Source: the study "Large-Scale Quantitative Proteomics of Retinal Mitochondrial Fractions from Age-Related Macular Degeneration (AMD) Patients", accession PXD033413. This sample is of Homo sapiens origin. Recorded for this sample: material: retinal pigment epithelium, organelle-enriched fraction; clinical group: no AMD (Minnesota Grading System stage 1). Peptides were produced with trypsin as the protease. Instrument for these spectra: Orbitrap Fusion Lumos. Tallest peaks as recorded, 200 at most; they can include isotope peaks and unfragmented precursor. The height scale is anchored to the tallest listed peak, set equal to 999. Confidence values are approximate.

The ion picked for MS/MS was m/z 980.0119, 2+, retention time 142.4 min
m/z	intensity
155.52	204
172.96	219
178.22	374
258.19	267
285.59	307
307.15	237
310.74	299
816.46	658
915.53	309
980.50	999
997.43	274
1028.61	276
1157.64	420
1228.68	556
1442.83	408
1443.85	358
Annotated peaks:
816.46 y8
915.53 y9 +V
1028.61 y10 +L
1157.64 y11 +E
1228.68 y12 +A
1442.83 y14 +TL
Proposed sequence: AC(+57.02)ADVTLAELVSGLEVVGR (0.90)
Modified residues: carbamidomethylation on C2 | Chemical formula: C83H143N23O29S | Monoisotopic mass: 1958.0143 Da | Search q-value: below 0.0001 | From protein: Guanine nucleotide-binding protein G(I)/G(S)/G(T) subunit beta-3 (GNB3, P16520) | Measured neutral mass: 1958.009 Da | Residues the ladder does not order: A1-V5, T6-L7, S12-R19